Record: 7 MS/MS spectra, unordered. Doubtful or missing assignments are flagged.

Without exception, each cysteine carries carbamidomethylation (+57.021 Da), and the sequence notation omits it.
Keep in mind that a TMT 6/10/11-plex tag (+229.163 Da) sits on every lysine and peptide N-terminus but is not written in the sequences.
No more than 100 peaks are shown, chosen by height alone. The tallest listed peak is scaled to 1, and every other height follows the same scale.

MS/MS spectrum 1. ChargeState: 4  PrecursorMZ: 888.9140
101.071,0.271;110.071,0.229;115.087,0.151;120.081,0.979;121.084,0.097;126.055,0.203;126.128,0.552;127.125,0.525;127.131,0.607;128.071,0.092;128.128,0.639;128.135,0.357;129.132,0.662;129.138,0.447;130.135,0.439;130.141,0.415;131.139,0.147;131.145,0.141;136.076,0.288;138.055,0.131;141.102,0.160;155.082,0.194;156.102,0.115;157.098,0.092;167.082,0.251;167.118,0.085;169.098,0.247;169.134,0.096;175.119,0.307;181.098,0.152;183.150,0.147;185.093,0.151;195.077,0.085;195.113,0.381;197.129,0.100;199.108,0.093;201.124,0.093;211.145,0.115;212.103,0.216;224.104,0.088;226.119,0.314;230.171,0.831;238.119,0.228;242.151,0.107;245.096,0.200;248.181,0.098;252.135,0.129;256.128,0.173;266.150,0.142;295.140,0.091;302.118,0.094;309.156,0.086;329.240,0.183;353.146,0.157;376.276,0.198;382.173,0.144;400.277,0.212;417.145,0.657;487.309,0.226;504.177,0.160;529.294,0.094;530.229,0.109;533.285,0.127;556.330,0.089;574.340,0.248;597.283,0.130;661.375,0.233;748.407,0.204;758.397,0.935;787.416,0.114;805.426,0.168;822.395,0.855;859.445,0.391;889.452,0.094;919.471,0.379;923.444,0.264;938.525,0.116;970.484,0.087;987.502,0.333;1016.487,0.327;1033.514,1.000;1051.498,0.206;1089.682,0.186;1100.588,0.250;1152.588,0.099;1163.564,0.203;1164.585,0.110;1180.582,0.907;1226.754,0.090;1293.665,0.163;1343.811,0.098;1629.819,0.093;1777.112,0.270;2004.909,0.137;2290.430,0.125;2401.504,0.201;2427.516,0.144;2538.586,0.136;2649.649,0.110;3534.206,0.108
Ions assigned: y(1) +R 175.119 | y(4) +FQM(+15.99) 597.283 | y(6) +PQ 822.395 | y(7) +T 923.444 | y(8) +Q 1051.498 | y(9) +L 1164.585 | b(1) +V 329.240 | b(2) +A 400.277 | b(3) +S 487.309 | b(4) +S 574.340 | b(5) +S 661.375 | b(6) +S 748.407 | b(7) +G 805.426 | b(8) +N 919.471 | b(9) +N 1033.514 | b(10) +F 1180.582 | b(11) +L 1293.665 | y(4)-CH4SO 533.285 | y(6)-CH4SO 758.397 | y(7)-CH4SO 859.445 | y(8)-CH4SO 987.502 | y(9)-CH4SO 1100.588 | y(14)-CH4SO 1629.819 | b(4)-H2O 556.330 | b(7)-H2O 787.416 | b(9)-NH3 1016.487 | b(10)-NH3 1163.564 | a(10) 1152.588 | int. PAS-H2O 238.119 | int. PAS 256.128 | int. PM(+15.99)G 302.118 | int. PM(+15.99)GD 417.145 | int. PM(+15.99)GDI 530.229 | imm. Q 101.071 | imm. F 120.081 | intact tag 230.171 | reporter 126.128 | reporter 127.125 | reporter 127.131 | reporter 128.128 | reporter 128.135 | reporter 129.132 | reporter 129.138 | reporter 130.135 | reporter 130.141 | reporter 131.139 | reporter 131.145 | imm. F+i 121.084
Possible sequences:
1) VASSSSGNNFLSGS(+79.97)PASPM(+15.99)GDILQTPQFQM(+15.99)R (confidence 50%)
2) VASSSSGNNFLSGSPAS(+79.97)PM(+15.99)GDILQTPQFQM(+15.99)R (confidence 40%)
3) VASSSSGNNFLS(+79.97)GSPASPM(+15.99)GDILQTPQFQM(+15.99)R (confidence 10%)

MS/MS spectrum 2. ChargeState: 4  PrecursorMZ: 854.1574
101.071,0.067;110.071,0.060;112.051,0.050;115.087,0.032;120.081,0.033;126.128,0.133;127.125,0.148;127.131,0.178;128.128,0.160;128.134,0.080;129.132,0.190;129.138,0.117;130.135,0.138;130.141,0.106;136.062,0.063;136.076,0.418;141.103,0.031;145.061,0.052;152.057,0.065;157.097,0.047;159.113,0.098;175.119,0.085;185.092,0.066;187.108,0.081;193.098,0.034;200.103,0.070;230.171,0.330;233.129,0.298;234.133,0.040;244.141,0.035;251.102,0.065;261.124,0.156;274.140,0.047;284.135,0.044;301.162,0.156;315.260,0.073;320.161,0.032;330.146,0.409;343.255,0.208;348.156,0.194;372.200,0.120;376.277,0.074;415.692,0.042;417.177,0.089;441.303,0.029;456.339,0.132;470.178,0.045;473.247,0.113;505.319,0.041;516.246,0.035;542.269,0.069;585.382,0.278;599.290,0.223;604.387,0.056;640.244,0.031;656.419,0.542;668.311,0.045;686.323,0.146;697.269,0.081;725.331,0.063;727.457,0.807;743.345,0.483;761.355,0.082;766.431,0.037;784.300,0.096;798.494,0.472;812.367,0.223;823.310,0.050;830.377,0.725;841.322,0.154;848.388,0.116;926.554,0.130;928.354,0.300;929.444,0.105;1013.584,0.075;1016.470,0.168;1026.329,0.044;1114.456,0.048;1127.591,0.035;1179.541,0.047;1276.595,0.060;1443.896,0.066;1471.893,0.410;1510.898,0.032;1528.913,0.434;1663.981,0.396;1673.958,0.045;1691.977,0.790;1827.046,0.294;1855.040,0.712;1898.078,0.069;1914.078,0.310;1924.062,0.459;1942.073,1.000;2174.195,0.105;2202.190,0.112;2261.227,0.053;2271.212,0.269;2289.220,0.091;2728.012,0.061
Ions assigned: y(1) +R 175.119 | y(4) +AGS(+79.97) 470.178 | y(10) 1026.329 | b(1) +L 343.255 | b(2) +L 456.339 | b(3) +E 585.382 | b(4) +A 656.419 | b(5) +A 727.457 | b(6) +A 798.494 | b(7) +Q 926.554 | b(8) +S 1013.584 | b(10) +TK 1471.893 | b(11) +G 1528.913 | b(12) +Y 1691.977 | b(13) +Y 1855.040 | b(14) +S 1942.073 | b(16) +PY 2202.190 | b(17) +S 2289.220 | y(2)-H3PO4 244.141 | y(3)-H3PO4 301.162 | y(4)-H3PO4 372.200 | y(5)-H3PO4 473.247 | y(6)-H3PO4 640.244 | y(7)-H3PO4 697.269 | y(8)-H3PO4 784.300 | y(9)-H3PO4 841.322 | y(10)-H3PO4 928.354 | y(12)-H3PO4 1114.456 | b(11)-H2O 1510.898 | b(12)-H2O 1673.958 | b(14)-H2O 1924.062 | b(17)-H2O 2271.212 | a(1) 315.260 | a(10) 1443.896 | a(12) 1663.981 | a(13) 1827.046 | a(14) 1914.078 | a(16) 2174.195 | a(17) 2261.227 | int. SG 145.061 | int. SP-CO 157.097 | int. SV-CO 159.113 | int. SP 185.092 | int. SV 187.108 | int. AQ 200.103 | int. PY-CO 233.129 | int. YS 251.102 | int. PY 261.124 | int. SVS 274.140 | int. YSP-H2O 330.146 | int. YSP 348.156 | imm. Q 101.071 | imm. Y 136.076 | intact tag 230.171 | reporter 126.128 | reporter 127.125 | reporter 127.131 | reporter 128.128 | reporter 128.134 | reporter 129.132 | reporter 129.138 | reporter 130.135 | reporter 130.141 | int. PY-CO+i 234.133
Possible sequences:
1) LLEAAAQSTKGYYSPYSVSGSGS(+79.97)TAGS(+79.97)R (confidence 95%)

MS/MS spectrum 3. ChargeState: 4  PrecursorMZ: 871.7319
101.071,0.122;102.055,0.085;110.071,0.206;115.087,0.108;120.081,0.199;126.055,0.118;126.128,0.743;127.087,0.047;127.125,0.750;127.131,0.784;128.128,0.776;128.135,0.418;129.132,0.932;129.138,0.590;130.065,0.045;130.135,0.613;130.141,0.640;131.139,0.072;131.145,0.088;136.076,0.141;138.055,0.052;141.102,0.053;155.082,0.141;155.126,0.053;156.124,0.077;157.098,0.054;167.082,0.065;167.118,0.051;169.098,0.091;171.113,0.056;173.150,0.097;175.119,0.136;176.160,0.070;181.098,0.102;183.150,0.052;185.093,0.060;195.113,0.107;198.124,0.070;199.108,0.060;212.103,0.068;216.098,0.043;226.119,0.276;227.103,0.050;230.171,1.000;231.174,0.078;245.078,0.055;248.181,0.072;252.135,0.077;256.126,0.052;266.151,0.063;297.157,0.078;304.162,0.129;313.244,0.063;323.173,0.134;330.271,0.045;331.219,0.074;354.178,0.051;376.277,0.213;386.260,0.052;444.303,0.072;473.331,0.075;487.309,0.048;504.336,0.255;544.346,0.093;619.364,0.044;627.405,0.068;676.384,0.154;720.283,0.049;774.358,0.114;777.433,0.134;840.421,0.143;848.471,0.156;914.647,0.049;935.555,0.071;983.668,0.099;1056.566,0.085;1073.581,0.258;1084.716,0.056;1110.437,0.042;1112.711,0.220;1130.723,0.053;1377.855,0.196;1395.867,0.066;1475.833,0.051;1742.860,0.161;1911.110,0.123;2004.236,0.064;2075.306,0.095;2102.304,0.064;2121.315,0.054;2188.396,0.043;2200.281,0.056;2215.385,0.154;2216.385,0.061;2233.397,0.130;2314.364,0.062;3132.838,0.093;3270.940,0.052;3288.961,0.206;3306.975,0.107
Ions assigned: y(1) +K 376.277 | y(2) +Q 504.336 | y(3) +D 619.364 | y(4) +G 676.384 | y(5) +T 777.433 | y(6) +A 848.471 | y(8) +PQ 1073.581 | y(14) 1911.110 | b(1) +T 331.219 | b(2) +L 444.303 | b(4) +IK 914.647 | y(2)-NH3 487.309 | b(5)-H3PO4 983.668 | b(6)-H3PO4 1112.711 | b(9)-H3PO4 1475.833 | b(14)-H3PO4 2200.281 | int. PQA 297.157 | imm. Q 101.071 | imm. E 102.055 | intact tag 230.171 | reporter 126.128 | reporter 127.125 | reporter 127.131 | reporter 128.128 | reporter 128.135 | reporter 129.132 | reporter 129.138 | reporter 130.135 | reporter 130.141 | reporter 131.139 | reporter 131.145 | intact tag+i 231.174
Possible sequences:
1) TLIKS(+79.97)EPVS(+79.97)PKNGVLPQATGDQK (confidence 99%)

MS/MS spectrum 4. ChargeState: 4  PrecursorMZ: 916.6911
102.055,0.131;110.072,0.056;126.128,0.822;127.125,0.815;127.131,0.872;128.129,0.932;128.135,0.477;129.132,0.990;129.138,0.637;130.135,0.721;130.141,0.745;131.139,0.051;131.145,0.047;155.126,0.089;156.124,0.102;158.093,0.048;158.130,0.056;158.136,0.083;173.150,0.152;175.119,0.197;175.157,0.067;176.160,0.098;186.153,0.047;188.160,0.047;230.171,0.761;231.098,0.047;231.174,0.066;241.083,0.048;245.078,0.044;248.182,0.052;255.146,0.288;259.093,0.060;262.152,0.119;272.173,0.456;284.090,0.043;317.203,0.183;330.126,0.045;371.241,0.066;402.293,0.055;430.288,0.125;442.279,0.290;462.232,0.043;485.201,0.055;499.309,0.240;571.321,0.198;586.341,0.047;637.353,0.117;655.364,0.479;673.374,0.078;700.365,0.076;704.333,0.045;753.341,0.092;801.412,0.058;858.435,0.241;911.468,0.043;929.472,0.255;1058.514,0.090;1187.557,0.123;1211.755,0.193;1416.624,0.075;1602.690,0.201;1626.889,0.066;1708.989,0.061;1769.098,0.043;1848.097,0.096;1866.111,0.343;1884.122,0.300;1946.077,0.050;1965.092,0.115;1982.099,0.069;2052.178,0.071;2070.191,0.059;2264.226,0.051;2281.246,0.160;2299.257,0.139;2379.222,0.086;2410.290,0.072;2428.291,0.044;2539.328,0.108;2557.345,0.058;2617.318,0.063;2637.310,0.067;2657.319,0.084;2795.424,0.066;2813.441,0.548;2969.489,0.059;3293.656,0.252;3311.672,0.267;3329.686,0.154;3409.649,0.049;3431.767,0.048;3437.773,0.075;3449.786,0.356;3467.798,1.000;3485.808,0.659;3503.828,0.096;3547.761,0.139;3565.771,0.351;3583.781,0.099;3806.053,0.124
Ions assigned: y(1) +R 175.119 | y(2) +P 272.173 | y(3) +V 371.241 | y(4) +A 442.279 | y(5) +E 571.321 | y(6) +E 700.365 | y(7) +T 801.412 | y(8) +G 858.435 | y(9) +A 929.472 | y(10) +E 1058.514 | y(11) +E 1187.557 | y(14) +GGD 1416.624 | y(16) +GE 1602.690 | y(21) 2617.318 | y(23) +PV 2813.441 | b(1) +S 317.203 | b(2) +L 430.288 | y(1)-NH3 158.093 | y(2)-NH3 255.146 | y(9)-H2O 911.468 | y(23)-H2O 2795.424 | y(25)-H3PO4 2969.489 | b(3)-H3PO4 499.309 | b(4)-H3PO4 586.341 | b(5)-H3PO4 753.341 | b(17)-H3PO4 2379.222 | b(19)-H3PO4 2637.310 | a(2) 402.293 | imm. E 102.055 | intact tag 230.171 | reporter 126.128 | reporter 127.125 | reporter 127.131 | reporter 128.129 | reporter 128.135 | reporter 129.132 | reporter 129.138 | reporter 130.135 | reporter 130.141 | reporter 131.139 | reporter 131.145 | intact tag+i 231.174
Possible sequences:
1) SLS(+79.97)SS(+79.97)PVKKANDGEGGDEEAGTEEAVPR (confidence 80%)
2) SLSS(+79.97)S(+79.97)PVKKANDGEGGDEEAGTEEAVPR (confidence 15%)

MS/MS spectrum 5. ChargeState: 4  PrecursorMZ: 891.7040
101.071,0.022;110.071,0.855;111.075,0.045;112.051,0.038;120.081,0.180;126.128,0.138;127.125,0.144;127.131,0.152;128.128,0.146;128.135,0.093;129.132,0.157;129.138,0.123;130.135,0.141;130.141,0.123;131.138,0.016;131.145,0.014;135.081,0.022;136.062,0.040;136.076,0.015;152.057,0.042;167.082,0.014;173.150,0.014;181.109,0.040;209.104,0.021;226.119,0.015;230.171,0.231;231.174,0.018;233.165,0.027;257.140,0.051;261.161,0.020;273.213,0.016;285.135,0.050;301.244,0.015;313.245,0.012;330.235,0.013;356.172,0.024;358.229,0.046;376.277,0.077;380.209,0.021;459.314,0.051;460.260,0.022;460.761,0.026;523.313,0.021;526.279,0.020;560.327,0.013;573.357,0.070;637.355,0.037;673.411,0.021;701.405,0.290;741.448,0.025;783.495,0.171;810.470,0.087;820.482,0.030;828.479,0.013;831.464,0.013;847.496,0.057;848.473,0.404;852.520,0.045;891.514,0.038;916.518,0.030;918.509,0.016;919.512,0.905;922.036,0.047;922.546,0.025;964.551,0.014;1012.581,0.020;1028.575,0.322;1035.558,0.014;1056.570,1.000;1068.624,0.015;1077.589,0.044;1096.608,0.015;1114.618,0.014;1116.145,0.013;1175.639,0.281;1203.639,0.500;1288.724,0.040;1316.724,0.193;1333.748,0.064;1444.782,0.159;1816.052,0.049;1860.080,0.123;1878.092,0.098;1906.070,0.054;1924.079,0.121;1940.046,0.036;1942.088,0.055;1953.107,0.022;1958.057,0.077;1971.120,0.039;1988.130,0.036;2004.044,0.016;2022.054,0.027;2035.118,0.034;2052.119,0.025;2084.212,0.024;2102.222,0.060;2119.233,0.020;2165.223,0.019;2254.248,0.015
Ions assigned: y(1) +K 376.277 | y(2) +M(+15.99) 523.313 | y(3) +N 637.355 | y(5) +PL 847.496 | b(1) +Q 358.229 | b(4) +TEL 701.405 | b(5) +F 848.473 | b(6) +A 919.512 | b(7) +H 1056.570 | b(8) +F 1203.639 | b(9) +I 1316.724 | b(10) +Q 1444.782 | y(2)-CH4SO 459.314 | y(3)-CH4SO 573.357 | y(5)-CH4SO 783.495 | y(6)-H3PO4 916.518 | y(8)-H3PO4 1114.618 | y(14)-H3PO4 2022.054 | b(16)-H3PO4 2254.248 | a(1) 330.235 | a(3) 560.327 | a(4) 673.411 | a(5) 820.482 | a(6) 891.514 | a(7) 1028.575 | a(8) 1175.639 | a(9) 1288.724 | int. AH-CO 181.109 | int. AH 209.104 | int. QP 226.119 | int. LF-CO 233.165 | int. HF-CO 257.140 | int. LF 261.161 | int. HF 285.135 | int. FAH 356.172 | int. HFIQ 526.279 | int. PSAQK 741.448 | imm. Q 101.071 | imm. H 110.071 | imm. F 120.081 | intact tag 230.171 | reporter 126.128 | reporter 127.125 | reporter 127.131 | reporter 128.128 | reporter 128.135 | reporter 129.132 | reporter 129.138 | reporter 130.135 | reporter 130.141 | reporter 131.138 | reporter 131.145 | imm. H+i 111.075 | intact tag+i 231.174
Possible sequences:
1) QTELFAHFIQPSAQKS(+79.97)PTS(+79.97)PLNM(+15.99)K (confidence 70%)
2) QTELFAHFIQPS(+79.97)AQKSPTS(+79.97)PLNM(+15.99)K (confidence 15%)
3) QTELFAHFIQPSAQKS(+79.97)PT(+79.97)SPLNM(+15.99)K (confidence 5%)
4) QTELFAHFIQPS(+79.97)AQKS(+79.97)PTSPLNM(+15.99)K (confidence 5%)

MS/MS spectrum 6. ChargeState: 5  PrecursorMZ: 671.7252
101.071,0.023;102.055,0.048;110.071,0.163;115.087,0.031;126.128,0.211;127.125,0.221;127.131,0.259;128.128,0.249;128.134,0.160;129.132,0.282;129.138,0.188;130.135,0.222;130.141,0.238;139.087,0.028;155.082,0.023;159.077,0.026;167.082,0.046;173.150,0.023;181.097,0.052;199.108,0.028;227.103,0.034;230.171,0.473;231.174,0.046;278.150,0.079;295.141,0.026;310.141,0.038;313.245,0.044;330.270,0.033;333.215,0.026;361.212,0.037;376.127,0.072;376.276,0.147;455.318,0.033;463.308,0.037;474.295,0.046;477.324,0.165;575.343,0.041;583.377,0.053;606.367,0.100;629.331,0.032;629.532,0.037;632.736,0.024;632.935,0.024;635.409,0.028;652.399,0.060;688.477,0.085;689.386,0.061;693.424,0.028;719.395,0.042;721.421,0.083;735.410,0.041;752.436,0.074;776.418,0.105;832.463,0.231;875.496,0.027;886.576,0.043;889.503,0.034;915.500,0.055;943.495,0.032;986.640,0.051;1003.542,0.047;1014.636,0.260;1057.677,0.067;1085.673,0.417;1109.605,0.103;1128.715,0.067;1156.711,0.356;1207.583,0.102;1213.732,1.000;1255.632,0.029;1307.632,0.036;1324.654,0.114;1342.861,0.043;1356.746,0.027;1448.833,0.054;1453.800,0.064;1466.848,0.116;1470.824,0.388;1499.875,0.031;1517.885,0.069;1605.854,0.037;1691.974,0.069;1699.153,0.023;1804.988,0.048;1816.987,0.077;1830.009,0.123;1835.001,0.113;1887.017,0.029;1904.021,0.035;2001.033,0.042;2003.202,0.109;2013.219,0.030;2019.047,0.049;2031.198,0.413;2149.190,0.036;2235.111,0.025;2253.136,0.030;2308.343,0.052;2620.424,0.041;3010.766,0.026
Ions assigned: y(1) +K 376.276 | y(2) +S 463.308 | y(5) +TST 752.436 | y(11) 1470.824 | b(1) +M 361.212 | b(2) +I 474.295 | b(3) +T 575.343 | b(4) +N 689.386 | b(5) +S 776.418 | b(6) +L 889.503 | b(7) +N 1003.542 | b(9) +HD 1255.632 | y(5)-NH3 735.410 | y(10)-NH3 1356.746 | y(11)-NH3 1453.800 | y(15)-H3PO4 1835.001 | b(10)-H3PO4 1324.654 | a(1) 333.215 | imm. H 110.071 | intact tag 230.171 | reporter 126.128 | reporter 127.125 | reporter 127.131 | reporter 128.128 | reporter 128.134 | reporter 129.132 | reporter 129.138 | reporter 130.135 | reporter 130.141 | intact tag+i 231.174
Possible sequences:
1) MITNSLNHDS(+79.97)PPST(+79.97)PPRRPDTSTSK (confidence 70%)
2) MITNSLNHDS(+79.97)PPS(+79.97)TPPRRPDTSTSK (confidence 30%)

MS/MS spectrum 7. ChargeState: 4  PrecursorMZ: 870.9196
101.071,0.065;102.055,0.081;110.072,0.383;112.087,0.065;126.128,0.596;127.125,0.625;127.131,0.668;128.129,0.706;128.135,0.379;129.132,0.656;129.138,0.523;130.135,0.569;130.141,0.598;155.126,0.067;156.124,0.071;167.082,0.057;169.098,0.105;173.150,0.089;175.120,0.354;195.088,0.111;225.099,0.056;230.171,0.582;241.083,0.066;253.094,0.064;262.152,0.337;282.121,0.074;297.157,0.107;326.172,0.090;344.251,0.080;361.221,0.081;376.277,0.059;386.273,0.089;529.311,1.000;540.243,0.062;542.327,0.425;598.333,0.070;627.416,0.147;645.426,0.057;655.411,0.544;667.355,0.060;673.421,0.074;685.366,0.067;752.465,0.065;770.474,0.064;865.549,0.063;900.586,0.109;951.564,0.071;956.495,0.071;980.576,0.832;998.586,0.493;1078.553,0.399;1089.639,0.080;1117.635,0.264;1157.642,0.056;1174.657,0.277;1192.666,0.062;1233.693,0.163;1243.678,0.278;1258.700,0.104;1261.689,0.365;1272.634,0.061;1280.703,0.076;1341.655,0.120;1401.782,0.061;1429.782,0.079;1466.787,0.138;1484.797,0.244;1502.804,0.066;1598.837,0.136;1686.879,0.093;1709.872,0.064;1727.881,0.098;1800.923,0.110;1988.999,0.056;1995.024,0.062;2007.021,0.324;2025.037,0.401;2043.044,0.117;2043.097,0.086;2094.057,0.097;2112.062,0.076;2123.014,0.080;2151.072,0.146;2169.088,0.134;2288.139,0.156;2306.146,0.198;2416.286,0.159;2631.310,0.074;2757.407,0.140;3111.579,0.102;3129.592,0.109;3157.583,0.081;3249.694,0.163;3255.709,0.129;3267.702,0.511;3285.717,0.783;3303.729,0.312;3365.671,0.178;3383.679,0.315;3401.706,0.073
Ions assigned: y(1) +R 175.120 | y(2) +S 262.152 | y(3) +V 361.221 | y(5) +PA 529.311 | b(1) +R 386.273 | b(7) 1078.553 | b(9) +HG 1272.634 | y(6)-H3PO4 598.333 | y(7)-H3PO4 685.366 | y(10)-H3PO4 1258.700 | y(12)-H3PO4 1484.797 | y(13)-H3PO4 1598.837 | y(14)-H3PO4 1727.881 | b(3)-H3PO4 542.327 | b(4)-H3PO4 655.411 | b(5)-H3PO4 752.465 | b(6)-H3PO4 865.549 | b(7)-H3PO4 980.576 | b(8)-H3PO4 1117.635 | b(9)-H3PO4 1174.657 | b(10)-H3PO4 1261.689 | b(10)-H2O 1341.655 | b(12)-H3PO4 1429.782 | b(14)-H3PO4 1686.879 | b(15)-H3PO4 1800.923 | int. PA 169.098 | int. HG 195.088 | int. DH-CO 225.099 | int. DH 253.094 | int. HGS 282.121 | int. PAQ 297.157 | int. PLD 326.172 | int. PAQEN 540.243 | imm. Q 101.071 | imm. E 102.055 | imm. H 110.072 | imm. R-NH3 112.087 | intact tag 230.171 | reporter 126.128 | reporter 127.125 | reporter 127.131 | reporter 128.129 | reporter 128.135 | reporter 129.132 | reporter 129.138 | reporter 130.135 | reporter 130.141
Possible sequences:
1) RSS(+79.97)LPLDHGSPAQENPESEKSS(+79.97)PAVSR (confidence 50%)
2) RS(+79.97)SLPLDHGSPAQENPESEKSS(+79.97)PAVSR (confidence 25%)
3) RSSLPLDHGS(+79.97)PAQENPESEKSS(+79.97)PAVSR (confidence 15%)

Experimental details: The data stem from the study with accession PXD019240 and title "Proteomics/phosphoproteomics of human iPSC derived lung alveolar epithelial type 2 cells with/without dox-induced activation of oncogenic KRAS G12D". Biological source: Homo sapiens. Protein cleavage by trypsin. Acquired on Q Exactive HF-X. Peaks come from MaxQuant's processed lists, in which most multiply charged fragments are given as 1+.